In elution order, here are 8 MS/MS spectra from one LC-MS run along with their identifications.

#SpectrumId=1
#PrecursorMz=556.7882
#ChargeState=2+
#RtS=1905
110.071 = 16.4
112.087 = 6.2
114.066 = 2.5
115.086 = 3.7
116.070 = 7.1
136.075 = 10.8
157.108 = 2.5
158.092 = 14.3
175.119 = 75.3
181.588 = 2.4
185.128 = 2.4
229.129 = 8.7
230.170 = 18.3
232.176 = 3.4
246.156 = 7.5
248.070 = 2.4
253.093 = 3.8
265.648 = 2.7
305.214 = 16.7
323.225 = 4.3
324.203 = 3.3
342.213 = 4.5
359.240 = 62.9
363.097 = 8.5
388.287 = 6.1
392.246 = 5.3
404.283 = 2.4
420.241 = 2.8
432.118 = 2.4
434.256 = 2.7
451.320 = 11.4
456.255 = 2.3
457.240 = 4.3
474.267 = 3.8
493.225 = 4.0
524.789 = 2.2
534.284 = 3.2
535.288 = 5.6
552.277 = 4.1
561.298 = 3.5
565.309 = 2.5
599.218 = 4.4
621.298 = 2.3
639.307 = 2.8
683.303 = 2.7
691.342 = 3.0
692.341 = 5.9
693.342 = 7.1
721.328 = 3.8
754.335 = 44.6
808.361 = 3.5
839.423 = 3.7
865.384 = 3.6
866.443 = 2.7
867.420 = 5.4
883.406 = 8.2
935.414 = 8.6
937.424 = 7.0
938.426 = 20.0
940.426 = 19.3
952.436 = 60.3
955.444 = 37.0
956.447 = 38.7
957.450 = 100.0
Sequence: [TMTpro]-SC[Carbamidomethyl]SDLAR (firm, 99%)
Mods: a TMTpro tag on the N-terminus and carbamidomethylation on C2
Calculated mass: 1111.5616 Da
Cleavages seen: 6 of 6
From protein: [F-actin]-monooxygenase MICAL1 (Mical1, Q8VDP3)
Observed mass: 1111.562 Da
Fragment assignments: immonium R-NH3 112.087 | y1-H2O 157.108 | y1-NH3 158.092 | y1 175.119 | y2-NH3 229.129 | y2 246.156 | tag ion 305.214 | y3-NH3 342.213 | y3 359.240 | int. C[Carbamidomethyl]SD 363.097 | b1 392.246 | y4-H2O 456.255 | y4-NH3 457.240 | y4 474.267 | b2 552.277 | y5 561.298 | b3-H2O 621.298 | b3 639.307 | y6 721.328 | b4 754.335 | a5 839.423 | b5 867.420

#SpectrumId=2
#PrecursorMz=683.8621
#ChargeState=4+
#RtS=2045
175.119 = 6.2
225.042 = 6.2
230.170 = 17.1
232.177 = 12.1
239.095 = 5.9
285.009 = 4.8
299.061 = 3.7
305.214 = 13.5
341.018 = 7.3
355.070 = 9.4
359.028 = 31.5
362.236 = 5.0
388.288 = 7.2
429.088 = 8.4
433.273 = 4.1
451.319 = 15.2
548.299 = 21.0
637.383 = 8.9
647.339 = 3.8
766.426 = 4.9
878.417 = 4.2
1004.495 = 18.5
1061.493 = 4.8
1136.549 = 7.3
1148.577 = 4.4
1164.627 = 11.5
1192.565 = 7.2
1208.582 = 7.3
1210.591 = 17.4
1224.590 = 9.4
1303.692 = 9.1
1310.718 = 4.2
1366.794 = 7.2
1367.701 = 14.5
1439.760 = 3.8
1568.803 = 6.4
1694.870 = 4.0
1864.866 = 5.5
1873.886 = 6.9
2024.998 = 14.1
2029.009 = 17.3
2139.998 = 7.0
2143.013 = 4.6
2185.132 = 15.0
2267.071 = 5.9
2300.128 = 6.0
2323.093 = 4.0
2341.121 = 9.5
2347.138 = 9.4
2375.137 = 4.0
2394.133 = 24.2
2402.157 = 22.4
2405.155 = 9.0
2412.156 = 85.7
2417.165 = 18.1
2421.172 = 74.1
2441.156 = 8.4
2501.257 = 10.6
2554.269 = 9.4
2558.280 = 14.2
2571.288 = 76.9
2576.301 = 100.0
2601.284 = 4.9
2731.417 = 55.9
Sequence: [TMTpro]-GADSGGEK[TMTpro]EEGANREGEK[TMTpro] (good, 90%)
Mods: a TMTpro tag on the N-terminus, a TMTpro tag on K8 and a TMTpro tag on K18
Calculated mass: 2731.4195 Da
Cleavages seen: 10 of 17
From protein: Protein PBDC1 (Pbdc1, Q9D0B6)
Observed mass: 2731.419 Da
Fragment assignments: tag ion 305.214 | b1 362.236 | b2 433.273 | y1 451.319 | b3 548.299 | y3 637.383 | y9^2+ 647.339 | y4 766.426 | b7 878.417 | y8 1164.627 | b8 1310.718 | b9 1439.760 | b10 1568.803 | y15 2185.132

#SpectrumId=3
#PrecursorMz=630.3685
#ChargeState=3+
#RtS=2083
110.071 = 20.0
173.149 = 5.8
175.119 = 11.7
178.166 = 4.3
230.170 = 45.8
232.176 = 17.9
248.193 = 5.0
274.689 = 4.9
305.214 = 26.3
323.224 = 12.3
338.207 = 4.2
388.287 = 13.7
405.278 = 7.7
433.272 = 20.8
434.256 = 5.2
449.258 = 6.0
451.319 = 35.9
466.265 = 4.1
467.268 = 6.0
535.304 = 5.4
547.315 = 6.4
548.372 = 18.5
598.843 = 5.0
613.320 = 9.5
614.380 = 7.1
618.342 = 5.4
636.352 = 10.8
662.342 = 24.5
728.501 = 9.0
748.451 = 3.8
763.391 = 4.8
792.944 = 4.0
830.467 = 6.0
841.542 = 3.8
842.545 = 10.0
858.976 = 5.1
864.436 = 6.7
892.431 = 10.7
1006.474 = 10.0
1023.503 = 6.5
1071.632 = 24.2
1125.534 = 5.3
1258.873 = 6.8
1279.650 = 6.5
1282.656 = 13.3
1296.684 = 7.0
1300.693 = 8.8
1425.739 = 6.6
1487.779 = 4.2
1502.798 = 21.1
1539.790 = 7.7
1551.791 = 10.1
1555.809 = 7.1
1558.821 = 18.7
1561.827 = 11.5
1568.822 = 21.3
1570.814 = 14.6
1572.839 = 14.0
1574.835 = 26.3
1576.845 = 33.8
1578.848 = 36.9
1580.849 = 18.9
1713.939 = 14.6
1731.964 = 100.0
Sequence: [TMTpro]-QNDTENK[TMTpro]K[TMTpro] (good, 90%)
Mods: a TMTpro tag on the N-terminus, a TMTpro tag on K7 and a TMTpro tag on K8
Calculated mass: 1888.0836 Da
Cleavages seen: 7 of 7
From protein: Inositol 1,4,5-trisphosphate-gated calcium channel ITPR3 (Itpr3, P70227)
Observed mass: 1888.084 Da
Fragment assignments: tag ion 305.214 | a1 405.278 | b1 433.272 | y1 451.319 | b2 547.315 | y5^2+ 614.380 | b3 662.342 | b4 763.391 | a5 864.436 | b5 892.431 | b6 1006.474

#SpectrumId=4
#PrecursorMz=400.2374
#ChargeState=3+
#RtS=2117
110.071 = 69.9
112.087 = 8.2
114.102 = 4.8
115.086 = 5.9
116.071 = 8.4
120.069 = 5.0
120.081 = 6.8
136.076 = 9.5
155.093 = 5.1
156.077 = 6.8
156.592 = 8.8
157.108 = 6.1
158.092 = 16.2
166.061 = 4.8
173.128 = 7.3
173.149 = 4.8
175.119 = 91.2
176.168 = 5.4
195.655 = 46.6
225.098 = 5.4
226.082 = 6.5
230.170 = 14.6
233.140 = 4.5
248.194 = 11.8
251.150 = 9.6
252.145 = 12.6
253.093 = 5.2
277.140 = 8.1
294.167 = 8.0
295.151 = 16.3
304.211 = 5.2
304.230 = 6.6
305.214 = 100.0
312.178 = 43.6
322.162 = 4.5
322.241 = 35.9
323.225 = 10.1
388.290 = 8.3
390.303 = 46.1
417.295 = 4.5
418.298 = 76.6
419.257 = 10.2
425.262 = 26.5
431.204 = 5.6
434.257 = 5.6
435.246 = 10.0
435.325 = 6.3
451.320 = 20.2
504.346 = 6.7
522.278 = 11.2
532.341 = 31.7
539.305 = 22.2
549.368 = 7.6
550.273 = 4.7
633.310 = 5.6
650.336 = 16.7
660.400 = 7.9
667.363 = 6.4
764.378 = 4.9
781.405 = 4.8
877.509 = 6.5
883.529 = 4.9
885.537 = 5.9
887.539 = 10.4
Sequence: [TMTpro]-INQNLHR (firm, 99%)
Mods: a TMTpro tag on the N-terminus
Calculated mass: 1197.6903 Da
Cleavages seen: 6 of 6
From protein: Ubiquitin conjugation factor E4 A (Ube4a, E9Q735)
Observed mass: 1197.690 Da
Fragment assignments: immonium H 110.071 | immonium R-NH3 112.087 | y2^2+ 156.592 | y1-H2O 157.108 | y1-NH3 158.092 | y1 175.119 | int. LH 251.150 | y2-H2O 294.167 | y2-NH3 295.151 | tag ion 305.214 | y2 312.178 | a1 390.303 | b1 418.298 | y3 425.262 | a2 504.346 | y4-NH3 522.278 | b2 532.341 | y4 539.305 | y5-NH3 650.336 | b3 660.400 | y5 667.363 | y6-NH3 764.378 | y6 781.405

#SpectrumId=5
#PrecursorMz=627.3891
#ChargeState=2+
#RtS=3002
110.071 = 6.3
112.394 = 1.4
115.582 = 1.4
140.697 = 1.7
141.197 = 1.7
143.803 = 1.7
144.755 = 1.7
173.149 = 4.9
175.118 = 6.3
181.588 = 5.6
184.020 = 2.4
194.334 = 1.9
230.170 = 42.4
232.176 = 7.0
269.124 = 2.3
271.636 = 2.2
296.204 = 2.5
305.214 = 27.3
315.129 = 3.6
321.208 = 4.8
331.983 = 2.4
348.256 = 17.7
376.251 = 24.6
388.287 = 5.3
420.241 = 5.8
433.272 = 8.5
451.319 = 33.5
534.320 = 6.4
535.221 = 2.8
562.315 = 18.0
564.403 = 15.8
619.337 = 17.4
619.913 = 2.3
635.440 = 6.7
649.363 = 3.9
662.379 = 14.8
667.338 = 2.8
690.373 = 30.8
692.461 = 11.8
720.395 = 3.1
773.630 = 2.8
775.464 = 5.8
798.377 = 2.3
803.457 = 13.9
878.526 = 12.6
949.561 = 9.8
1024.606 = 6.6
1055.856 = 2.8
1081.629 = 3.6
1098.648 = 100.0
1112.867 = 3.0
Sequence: [TMTpro]-AGEGALK[TMTpro] (firm, 99%)
Mods: a TMTpro tag on the N-terminus and a TMTpro tag on K7
Calculated mass: 1252.7636 Da
Cleavages seen: 6 of 6
From protein: Elongation factor G, mitochondrial (Gfm1, Q8K0D5)
Observed mass: 1252.764 Da
Fragment assignments: tag ion 305.214 | int. GEGA 315.129 | a1 348.256 | b1 376.251 | b2 433.272 | y1 451.319 | a3 534.320 | b3 562.315 | y2 564.403 | b4 619.337 | y3 635.440 | a5 662.379 | b5 690.373 | y4 692.461 | a6 775.464 | b6 803.457 | y6 878.526

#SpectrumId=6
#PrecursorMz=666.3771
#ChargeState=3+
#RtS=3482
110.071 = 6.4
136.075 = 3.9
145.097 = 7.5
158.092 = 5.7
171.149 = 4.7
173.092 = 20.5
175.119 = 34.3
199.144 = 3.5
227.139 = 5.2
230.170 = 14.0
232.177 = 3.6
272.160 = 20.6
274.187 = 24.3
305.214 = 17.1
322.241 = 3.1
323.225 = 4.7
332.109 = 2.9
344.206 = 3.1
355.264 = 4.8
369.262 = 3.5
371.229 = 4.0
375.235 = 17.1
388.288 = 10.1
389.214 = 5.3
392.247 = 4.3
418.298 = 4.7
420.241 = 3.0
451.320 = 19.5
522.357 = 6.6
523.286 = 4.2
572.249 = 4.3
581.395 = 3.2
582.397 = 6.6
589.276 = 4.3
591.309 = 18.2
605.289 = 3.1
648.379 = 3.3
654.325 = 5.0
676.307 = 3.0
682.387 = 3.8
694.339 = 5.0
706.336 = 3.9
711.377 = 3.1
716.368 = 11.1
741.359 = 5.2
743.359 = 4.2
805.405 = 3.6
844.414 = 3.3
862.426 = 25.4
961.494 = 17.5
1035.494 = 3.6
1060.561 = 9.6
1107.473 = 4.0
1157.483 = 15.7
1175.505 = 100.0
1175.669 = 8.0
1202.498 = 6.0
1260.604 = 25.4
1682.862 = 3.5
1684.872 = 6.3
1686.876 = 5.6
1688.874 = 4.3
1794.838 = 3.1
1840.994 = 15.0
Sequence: [TMTpro]-K[TMTpro]PQSLEDTDLSR (firm, 99%)
Mods: a TMTpro tag on the N-terminus and a TMTpro tag on K1
Calculated mass: 1996.1086 Da
Cleavages seen: 6 of 11
From protein: Monoacylglycerol lipase ABHD2 (Abhd2, Q9QXM0)
Observed mass: 1996.109 Da
Fragment assignments: y1-NH3 158.092 | y1 175.119 | tag ion 305.214 | b1^2+ 369.262 | y3 375.235 | y5 591.309 | y6 706.336 | y9 1035.494 | y11 1260.604
Apparently also in the isolation window: [TMTpro]-SMMSPMADR, charge 2, m/z 665.32; its peaks: b2 523.286 | y5 589.276 | b3 654.325 | y6 676.307 | b4 741.359

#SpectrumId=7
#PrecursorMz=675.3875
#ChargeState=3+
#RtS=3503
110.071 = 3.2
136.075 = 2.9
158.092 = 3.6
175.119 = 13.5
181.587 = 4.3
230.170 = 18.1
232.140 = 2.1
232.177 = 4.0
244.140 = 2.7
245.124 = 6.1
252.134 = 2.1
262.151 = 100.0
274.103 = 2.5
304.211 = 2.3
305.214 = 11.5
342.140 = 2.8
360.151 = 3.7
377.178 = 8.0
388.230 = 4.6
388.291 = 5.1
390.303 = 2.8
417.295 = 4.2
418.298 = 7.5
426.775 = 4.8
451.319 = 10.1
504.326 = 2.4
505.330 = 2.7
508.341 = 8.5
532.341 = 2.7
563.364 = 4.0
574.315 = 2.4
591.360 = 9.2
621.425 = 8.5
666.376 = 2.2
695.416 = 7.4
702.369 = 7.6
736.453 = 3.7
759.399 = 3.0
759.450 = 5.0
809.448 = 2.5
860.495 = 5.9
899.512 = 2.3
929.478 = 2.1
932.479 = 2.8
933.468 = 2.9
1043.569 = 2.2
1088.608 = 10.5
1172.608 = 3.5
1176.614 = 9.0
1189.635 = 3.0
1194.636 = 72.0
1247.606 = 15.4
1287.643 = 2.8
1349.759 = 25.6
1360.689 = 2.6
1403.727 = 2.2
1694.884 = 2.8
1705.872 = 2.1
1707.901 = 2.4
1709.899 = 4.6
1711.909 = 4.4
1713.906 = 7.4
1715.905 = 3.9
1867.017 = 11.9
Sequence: [TMTpro]-K[TMTpro]DEGSYDLGK[TMTpro] (good, 90%)
Mods: a TMTpro tag on the N-terminus, a TMTpro tag on K1 and a TMTpro tag on K10
Calculated mass: 2023.1408 Da
Cleavages seen: 8 of 9
From protein: Syndecan-4 (Sdc4, O35988)
Observed mass: 2023.141 Da
Fragment assignments: immonium Y 136.075 | tag ion 305.214 | b2^2+ 426.775 | y1 451.319 | y2 508.341 | y3 621.425 | b7^2+ 702.369 | y4 736.453 | y5 899.512 | y7 1043.569 | y8 1172.608 | y9 1287.643 | b7 1403.727

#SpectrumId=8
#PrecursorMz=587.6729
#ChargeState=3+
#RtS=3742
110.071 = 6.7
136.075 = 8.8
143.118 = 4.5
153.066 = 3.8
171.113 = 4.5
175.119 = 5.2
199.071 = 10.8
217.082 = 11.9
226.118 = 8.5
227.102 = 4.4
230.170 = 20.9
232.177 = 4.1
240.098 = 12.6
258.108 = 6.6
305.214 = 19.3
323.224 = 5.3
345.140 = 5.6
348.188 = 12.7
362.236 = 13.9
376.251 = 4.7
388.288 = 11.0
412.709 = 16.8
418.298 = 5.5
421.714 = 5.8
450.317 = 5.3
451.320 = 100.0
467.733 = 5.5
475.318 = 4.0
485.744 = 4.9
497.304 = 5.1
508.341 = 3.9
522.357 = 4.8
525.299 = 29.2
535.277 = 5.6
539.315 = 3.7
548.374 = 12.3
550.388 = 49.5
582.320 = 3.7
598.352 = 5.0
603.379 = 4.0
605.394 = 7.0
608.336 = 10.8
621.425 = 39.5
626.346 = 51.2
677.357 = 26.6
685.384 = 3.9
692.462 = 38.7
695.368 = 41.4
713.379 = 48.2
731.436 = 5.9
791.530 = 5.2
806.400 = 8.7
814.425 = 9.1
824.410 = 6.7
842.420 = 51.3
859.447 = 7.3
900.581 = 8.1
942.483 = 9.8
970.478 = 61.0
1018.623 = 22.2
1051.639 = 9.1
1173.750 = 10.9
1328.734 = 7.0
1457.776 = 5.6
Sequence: [TMTpro]-GYTSEQVAAVK[TMTpro] (firm, 99%)
Mods: a TMTpro tag on the N-terminus and a TMTpro tag on K11
Calculated mass: 1759.9965 Da
Cleavages seen: 10 of 10
From protein: DnaJ homolog subfamily B member 12 (Dnajb12, Q9QYI4)
Observed mass: 1759.997 Da
Fragment assignments: immonium Y 136.075 | int. VA-CO 143.118 | int. VA 171.113 | int. SE-H2O 199.071 | int. SE 217.082 | int. EQ-H2O 240.098 | int. EQ 258.108 | tag ion 305.214 | int. SEQ 345.140 | b1 362.236 | y1 451.320 | a2 497.304 | b2 525.299 | y2 550.388 | a3 598.352 | b3-H2O 608.336 | y3 621.425 | b3 626.346 | a4 685.384 | y4 692.462 | b4-H2O 695.368 | b4 713.379 | y5 791.530 | a5 814.425 | b5-H2O 824.410 | b5 842.420 | a6 942.483 | b6 970.478

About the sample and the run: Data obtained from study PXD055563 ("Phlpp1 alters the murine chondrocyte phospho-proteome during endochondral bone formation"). This one is from Mus musculus. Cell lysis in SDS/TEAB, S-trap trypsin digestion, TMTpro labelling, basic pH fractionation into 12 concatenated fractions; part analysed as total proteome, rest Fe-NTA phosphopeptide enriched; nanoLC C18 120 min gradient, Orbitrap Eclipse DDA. Conditions of this sample: material: chondrocytes; extract: total protein (unenriched); fraction: 04. Proteolysis: trypsin.